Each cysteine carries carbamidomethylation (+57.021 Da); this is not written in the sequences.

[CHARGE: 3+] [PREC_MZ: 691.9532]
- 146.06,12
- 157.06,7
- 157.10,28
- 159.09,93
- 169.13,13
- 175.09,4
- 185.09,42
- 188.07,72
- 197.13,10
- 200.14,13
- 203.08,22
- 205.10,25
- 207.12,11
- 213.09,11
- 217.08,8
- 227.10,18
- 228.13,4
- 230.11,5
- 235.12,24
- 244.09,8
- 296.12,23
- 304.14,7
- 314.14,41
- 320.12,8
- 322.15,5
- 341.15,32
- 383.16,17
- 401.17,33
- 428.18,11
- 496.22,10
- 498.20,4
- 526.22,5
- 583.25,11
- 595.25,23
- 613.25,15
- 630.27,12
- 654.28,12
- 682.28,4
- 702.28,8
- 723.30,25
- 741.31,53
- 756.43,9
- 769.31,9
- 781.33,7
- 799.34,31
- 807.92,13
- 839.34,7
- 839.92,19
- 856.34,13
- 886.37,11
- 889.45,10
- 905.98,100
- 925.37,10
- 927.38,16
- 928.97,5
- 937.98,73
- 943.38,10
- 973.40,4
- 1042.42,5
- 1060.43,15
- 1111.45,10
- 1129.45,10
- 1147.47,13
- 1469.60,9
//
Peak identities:
m/z 159.09: W immonium
m/z 741.31: b7+
m/z 185.09: b2+
m/z 314.14: b3+
m/z 401.17: b4+
m/z 341.15: PDQ internal
m/z 799.34: y7+
m/z 157.10: a2+
m/z 723.30: b7-H2O+
m/z 205.10: y1+
m/z 235.12: PH internal
m/z 595.25: PHSASD internal
m/z 296.12: b3-H2O+
m/z 227.10: PE internal
m/z 383.16: b4-H2O+
m/z 927.38: b8+
m/z 613.25: b6+
m/z 1060.43: y10+
m/z 1147.47: y11+
m/z 886.37: y8+
m/z 428.18: SPDQ internal
m/z 207.12: PH-CO internal
m/z 213.09: PD internal
m/z 1129.45: y11-H2O+
m/z 244.09: DQ internal
m/z 320.12: y2+
m/z 702.28: y6+
m/z 217.08: ES internal
m/z 781.33: y7-H2O+
m/z 304.14: SPH-H2O internal
m/z 526.22: PESPD internal
m/z 322.15: SPH internal
m/z 1042.42: y10-H2O+
m/z 973.40: y9+
Leading candidate: SPESPDQWSSSSPHSASDW (confidence 0.99)
Protein match: Neurogenic locus notch homolog protein 2 (Notch2, O35516)
Measured neutral mass: 2072.838 Da
Order taken from the database: S1-P2, P5-D6, H14-S17

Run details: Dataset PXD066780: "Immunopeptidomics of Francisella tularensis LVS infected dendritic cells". The peptides were analyzed without enzymatic digestion. What were the spectra measured on? Q Exactive.